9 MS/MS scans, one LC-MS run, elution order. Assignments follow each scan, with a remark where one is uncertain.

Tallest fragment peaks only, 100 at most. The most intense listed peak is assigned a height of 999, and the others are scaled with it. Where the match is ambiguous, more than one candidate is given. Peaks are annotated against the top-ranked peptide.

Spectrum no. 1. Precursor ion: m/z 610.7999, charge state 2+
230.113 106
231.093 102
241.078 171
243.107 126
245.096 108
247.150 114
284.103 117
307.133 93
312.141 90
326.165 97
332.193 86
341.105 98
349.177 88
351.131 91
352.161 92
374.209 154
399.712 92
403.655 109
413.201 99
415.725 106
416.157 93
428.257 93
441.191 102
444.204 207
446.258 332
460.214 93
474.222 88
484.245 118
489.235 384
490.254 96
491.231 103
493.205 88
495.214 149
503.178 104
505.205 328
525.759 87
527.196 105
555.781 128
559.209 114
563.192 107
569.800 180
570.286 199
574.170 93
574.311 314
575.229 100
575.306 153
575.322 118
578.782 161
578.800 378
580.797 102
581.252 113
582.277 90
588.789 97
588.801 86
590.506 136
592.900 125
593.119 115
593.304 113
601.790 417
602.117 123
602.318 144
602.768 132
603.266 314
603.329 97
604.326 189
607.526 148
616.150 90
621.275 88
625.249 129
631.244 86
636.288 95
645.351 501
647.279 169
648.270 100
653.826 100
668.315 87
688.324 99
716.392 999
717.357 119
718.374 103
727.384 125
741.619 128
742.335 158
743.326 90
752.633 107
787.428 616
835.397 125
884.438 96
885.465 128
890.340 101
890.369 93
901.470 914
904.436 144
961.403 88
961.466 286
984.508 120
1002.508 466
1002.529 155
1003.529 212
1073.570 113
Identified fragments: 446.258 = y4, 574.311 = y5, 645.351 = y6, 716.392 = y7, 787.428 = y8, 901.470 = y9, 1002.529 = y10, 1073.570 = y11, 505.205 = b5, 647.279 = b7, 890.369 = b9, 961.403 = b10, 884.438 = y9-NH3, 984.508 = y10-H2O, 416.157 = b4-H2O, 559.209 = b6-NH3, 578.800 = precursor-CH4SO++, 601.790 = precursor-H2O++
Candidate peptides:
1. M[+15.9949]ATNAAAQN[+0.9840]AIK (strong)
Share of listed intensity explained: 36%

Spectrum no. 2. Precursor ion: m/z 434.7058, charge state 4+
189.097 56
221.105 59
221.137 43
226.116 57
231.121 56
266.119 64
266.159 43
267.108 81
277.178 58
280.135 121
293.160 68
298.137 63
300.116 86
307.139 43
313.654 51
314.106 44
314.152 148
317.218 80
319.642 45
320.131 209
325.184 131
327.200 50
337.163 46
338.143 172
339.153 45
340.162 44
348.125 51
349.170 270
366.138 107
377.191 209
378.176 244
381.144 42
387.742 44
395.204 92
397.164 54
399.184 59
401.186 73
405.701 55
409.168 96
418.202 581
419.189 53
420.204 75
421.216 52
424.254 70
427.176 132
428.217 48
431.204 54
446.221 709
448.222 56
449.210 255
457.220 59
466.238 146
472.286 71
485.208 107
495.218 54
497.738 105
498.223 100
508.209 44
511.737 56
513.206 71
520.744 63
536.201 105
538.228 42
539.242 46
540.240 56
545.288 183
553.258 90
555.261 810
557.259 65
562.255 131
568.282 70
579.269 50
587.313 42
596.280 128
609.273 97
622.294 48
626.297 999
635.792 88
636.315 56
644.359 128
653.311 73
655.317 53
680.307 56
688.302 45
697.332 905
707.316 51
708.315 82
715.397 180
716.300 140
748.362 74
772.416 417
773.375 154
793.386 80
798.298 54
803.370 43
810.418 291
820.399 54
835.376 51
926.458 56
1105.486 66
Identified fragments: 418.202 = y3, 555.261 = y4, 626.297 = y5, 313.654 = y5++, 697.332 = y6, 349.170 = y6++, 810.418 = y7, 497.738 = y9++, 562.255 = y10++, 635.792 = y11++, 266.159 = b2, 395.204 = b3, 466.238 = b4, 538.228 = y4-NH3, 609.273 = y5-NH3, 680.307 = y6-NH3, 340.162 = y6-H2O++, 793.386 = y7-NH3, 1105.486 = y10-H2O, 553.258 = y10-H2O++, 377.191 = b3-H2O, 378.176 = b3-NH3, 189.097 = b3-H2O++, 449.210 = b4-NH3, 596.280 = b5-NH3, 267.108 = internal HE, 298.137 = internal SD[-18.0106]L, 320.131 = internal HEA-H2O, 337.163 = internal AHQ, 338.143 = internal HEA, 485.208 = internal HEAF
Candidate peptides:
1. KHEAFESD[-18.0106]LAAHQDR (weak)
2. KHEAFES[-18.0106]DLAAHQDR (weak)
3. KHEAFE[-18.0106]SDLAAHQDR (very weak)

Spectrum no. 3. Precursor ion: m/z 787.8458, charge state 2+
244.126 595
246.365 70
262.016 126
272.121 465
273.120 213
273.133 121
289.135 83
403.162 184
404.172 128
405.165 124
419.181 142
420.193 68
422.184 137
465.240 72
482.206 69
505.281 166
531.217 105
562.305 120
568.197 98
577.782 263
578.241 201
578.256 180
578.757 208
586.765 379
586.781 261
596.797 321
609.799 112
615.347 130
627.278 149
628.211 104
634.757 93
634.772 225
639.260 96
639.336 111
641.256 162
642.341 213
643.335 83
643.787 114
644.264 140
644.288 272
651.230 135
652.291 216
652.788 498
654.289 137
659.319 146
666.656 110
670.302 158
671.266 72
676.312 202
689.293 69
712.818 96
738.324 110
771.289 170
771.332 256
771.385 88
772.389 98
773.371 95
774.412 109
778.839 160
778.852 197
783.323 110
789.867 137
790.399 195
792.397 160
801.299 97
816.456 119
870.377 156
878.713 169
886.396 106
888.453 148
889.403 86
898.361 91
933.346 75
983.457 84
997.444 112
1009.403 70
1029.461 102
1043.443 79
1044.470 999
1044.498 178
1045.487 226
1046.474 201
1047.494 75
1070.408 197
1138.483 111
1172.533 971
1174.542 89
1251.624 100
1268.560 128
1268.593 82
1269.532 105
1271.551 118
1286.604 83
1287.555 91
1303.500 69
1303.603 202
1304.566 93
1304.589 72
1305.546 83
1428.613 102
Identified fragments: 505.281 = y4, 642.341 = y5, 771.385 = y6, 886.396 = y7, 1044.470 = y9, 1172.533 = y10, 586.765 = y10++, 1303.603 = y11, 652.291 = y11++, 272.121 = b2, 403.162 = b3, 531.217 = b4, 689.293 = b6, 933.346 = b8, 1070.408 = b9, 1268.560 = b11, 634.772 = b11++, 1428.613 = b12, 578.256 = y10-NH3++, 643.787 = y11-NH3++, 671.266 = b6-H2O, 244.126 = a2, 778.839 = precursor-H2O++, 465.240 = internal EHVV, 578.757 = y10-NH3++ iso1
Candidate peptides:
1. [+57.0215]-DVMQGTDEHVVC[+57.0215]K (weak)
2. D[+57.0215]VMQGTDEHVVC[+57.0215]K (very weak)

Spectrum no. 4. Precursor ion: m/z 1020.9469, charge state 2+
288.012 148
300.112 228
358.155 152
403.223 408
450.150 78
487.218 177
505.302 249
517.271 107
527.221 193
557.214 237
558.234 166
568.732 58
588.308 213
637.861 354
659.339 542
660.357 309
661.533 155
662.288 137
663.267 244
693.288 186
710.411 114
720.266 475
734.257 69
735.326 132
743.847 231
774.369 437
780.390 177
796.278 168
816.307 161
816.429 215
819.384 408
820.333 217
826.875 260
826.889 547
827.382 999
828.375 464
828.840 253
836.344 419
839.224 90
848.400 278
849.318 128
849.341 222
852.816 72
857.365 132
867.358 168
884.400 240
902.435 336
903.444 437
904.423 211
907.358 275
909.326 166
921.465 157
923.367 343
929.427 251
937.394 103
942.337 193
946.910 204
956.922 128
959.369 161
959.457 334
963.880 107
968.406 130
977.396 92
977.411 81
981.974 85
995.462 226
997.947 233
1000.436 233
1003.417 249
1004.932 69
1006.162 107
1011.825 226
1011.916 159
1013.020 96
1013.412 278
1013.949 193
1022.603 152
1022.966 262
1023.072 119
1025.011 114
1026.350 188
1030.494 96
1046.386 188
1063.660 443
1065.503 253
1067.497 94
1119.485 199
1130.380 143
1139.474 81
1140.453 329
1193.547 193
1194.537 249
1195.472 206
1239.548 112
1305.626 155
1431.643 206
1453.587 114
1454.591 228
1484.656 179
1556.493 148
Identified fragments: 403.223 = y3, 517.271 = y4, 588.308 = y5, 659.339 = y6, 774.369 = y7, 902.435 = y8, 1065.503 = y9, 1193.547 = y10, 1484.656 = y12, 826.889 = y14++, 884.400 = y15++, 557.214 = b6, 1139.474 = b10, 1453.587 = b13, 959.369 = b9-NH3
Candidate peptides:
1. GESDPAYQQYQDAANN[+0.9840]LR (weak)
2. GESDPAYQQYQDAAN[+0.9840]NLR (weak)

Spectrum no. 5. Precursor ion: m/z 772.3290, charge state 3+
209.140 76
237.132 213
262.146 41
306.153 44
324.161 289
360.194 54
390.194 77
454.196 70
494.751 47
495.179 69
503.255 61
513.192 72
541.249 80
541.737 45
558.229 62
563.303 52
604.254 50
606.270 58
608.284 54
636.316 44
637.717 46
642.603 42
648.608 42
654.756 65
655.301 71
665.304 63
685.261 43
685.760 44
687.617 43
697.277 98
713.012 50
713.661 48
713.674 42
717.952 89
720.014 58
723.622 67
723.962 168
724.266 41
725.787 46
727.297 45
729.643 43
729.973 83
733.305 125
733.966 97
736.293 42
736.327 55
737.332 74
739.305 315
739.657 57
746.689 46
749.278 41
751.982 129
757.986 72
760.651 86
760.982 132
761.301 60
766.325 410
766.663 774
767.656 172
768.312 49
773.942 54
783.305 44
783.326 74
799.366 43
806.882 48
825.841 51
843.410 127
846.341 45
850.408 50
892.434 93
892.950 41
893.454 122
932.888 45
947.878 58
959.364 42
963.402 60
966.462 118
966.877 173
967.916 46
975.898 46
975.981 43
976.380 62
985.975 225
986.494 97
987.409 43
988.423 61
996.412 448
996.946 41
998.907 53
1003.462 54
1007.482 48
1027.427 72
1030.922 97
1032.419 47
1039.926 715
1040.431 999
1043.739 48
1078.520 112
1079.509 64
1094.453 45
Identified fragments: no assignments
Candidate peptides: unidentified

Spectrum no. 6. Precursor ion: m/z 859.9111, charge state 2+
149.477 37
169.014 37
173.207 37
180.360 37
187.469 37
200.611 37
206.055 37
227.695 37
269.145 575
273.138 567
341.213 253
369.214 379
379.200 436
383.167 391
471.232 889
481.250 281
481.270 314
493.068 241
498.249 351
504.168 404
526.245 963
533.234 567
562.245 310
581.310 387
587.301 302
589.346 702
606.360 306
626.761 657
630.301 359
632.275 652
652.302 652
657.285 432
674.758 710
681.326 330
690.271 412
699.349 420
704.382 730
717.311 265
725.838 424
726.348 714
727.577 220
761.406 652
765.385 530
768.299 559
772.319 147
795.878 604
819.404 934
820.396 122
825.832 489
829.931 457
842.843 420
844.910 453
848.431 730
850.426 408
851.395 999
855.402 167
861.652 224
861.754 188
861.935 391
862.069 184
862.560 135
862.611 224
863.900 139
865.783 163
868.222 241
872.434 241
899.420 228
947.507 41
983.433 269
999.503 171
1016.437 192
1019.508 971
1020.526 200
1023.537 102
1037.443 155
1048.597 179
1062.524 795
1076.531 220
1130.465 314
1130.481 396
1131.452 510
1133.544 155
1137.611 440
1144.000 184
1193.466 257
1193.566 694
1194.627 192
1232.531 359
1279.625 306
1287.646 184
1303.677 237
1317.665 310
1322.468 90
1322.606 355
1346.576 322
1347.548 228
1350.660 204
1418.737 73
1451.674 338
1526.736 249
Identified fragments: 589.346 = y5, 704.382 = y6, 819.404 = y7, 947.507 = y8, 1062.524 = y9, 1193.566 = y10, 1322.606 = y11, 725.838 = y12++, 269.145 = b2, 526.245 = b4, 657.285 = b5, 772.319 = b6, 1130.465 = b9, 717.311 = y12-NH3++, 379.200 = b3-H2O, 369.214 = a3, 498.249 = a4, 851.395 = precursor-NH3++
Candidate peptides:
1. [+26.0157]-ELQEMDKDDESLIK (strong)
Share of listed intensity explained: 27%

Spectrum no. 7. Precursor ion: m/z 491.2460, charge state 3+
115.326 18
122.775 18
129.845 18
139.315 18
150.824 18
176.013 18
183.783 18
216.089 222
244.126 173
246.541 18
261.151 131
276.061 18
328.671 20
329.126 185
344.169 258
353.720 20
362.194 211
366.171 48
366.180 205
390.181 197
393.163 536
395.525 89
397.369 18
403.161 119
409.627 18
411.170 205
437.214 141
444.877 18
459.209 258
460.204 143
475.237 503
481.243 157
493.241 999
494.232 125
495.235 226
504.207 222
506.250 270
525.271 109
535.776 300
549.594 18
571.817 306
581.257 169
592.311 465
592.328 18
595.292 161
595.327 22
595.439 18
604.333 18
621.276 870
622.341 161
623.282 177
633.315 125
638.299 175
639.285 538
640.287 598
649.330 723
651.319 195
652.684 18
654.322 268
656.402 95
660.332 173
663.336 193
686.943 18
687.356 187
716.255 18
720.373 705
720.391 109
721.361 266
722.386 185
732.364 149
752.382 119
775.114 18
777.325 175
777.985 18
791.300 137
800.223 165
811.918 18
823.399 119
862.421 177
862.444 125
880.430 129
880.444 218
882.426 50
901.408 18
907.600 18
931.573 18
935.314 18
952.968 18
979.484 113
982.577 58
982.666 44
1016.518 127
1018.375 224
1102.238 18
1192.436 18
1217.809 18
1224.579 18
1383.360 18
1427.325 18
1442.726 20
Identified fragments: 261.151 = y2, 493.241 = y4, 592.311 = y5, 649.330 = y6, 720.373 = y7, 411.170 = b3, 639.285 = b5, 752.382 = b6, 823.399 = b7, 880.430 = b8, 979.484 = b9, 244.126 = y2-NH3, 475.237 = y4-H2O, 393.163 = b3-H2O, 506.250 = b4-H2O, 621.276 = b5-H2O, 862.421 = b8-H2O, 481.243 = b9-H2O++, 654.322 = b12-H2O++, 437.214 = internal AHLD
Candidate peptides:
1. W[+15.9949]AHLDIAGVMTNK (moderate)

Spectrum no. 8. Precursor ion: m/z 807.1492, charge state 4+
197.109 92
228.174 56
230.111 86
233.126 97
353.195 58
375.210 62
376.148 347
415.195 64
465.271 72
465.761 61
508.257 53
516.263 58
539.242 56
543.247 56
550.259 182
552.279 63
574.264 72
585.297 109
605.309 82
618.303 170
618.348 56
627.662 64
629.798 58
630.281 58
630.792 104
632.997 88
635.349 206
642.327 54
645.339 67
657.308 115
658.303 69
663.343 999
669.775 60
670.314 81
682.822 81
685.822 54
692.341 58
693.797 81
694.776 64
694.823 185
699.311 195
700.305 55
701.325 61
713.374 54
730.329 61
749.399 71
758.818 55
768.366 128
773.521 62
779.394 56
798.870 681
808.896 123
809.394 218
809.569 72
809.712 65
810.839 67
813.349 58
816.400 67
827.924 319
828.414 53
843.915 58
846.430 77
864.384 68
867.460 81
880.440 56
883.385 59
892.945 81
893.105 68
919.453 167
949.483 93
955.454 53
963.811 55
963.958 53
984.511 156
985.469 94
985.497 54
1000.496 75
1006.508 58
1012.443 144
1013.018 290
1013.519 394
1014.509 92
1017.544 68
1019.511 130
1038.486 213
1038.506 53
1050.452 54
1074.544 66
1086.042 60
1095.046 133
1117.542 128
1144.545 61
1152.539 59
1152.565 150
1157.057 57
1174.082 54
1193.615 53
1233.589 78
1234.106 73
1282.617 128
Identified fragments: 508.257 = y4, 749.399 = y6, 375.210 = y6++, 880.440 = y7, 1193.615 = y10, 779.394 = y13++, 827.924 = y14++, 552.279 = y14+++, 632.997 = y16+++, 984.511 = y17++, 1013.018 = y18++, 768.366 = y20+++, 1233.589 = y21++, 550.259 = b5, 663.343 = b6, 1038.486 = b9, 629.798 = b11++, 353.195 = y3-H2O, 1086.042 = y19-NH3++, 645.339 = b6-H2O, 635.349 = a6, 376.148 = internal PYD, 516.263 = internal QLHH, 1013.519 = y18++ iso1
Candidate peptides:
1. HSLPDLPYDYGALEPHINAQ[+0.9840]IMQLHHSK (weak)
2. HSLPDLPYDYGALEPHIN[+0.9840]AQIMQLHHSK (weak)

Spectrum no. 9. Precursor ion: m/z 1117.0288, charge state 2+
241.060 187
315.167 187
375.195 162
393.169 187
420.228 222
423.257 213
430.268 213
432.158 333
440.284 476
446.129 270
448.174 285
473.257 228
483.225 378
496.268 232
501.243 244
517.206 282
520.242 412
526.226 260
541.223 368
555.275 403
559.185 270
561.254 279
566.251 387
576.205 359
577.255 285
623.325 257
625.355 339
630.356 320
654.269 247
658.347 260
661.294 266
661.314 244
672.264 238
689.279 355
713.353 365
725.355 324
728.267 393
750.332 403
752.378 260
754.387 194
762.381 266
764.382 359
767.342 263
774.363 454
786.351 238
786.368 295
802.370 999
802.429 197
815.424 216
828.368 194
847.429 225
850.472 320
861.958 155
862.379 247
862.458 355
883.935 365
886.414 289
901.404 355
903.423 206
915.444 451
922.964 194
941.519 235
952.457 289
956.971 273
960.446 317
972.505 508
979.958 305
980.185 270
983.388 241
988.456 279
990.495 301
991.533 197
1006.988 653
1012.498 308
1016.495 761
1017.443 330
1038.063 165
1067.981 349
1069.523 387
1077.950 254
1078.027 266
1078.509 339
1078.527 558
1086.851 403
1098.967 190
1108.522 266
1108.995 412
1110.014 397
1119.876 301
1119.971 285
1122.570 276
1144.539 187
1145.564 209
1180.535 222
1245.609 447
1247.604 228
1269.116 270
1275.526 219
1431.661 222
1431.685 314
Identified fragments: 423.257 = y3, 752.378 = y6, 915.444 = y7, 1016.495 = y8, 1144.539 = y9, 1245.609 = y10, 1431.685 = y11, 576.205 = b5, 689.279 = b6, 802.370 = b7, 988.456 = b8, 764.382 = y12-NH3++, 559.185 = b5-NH3, 672.264 = b6-NH3, 661.294 = a6, 1108.522 = precursor-NH3++
Candidate peptides:
1. GW[+31.9898]GDQLIWTQTYEEALYK (moderate)

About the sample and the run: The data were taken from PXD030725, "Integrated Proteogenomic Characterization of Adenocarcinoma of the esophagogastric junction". The biological source of the sample is Homo sapiens. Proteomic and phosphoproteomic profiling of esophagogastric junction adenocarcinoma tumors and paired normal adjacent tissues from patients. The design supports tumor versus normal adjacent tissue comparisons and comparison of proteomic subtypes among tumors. Recorded for this sample: material: esophagogastric junction tissue. The digesting enzyme was trypsin. MS/MS acquired on autoflex.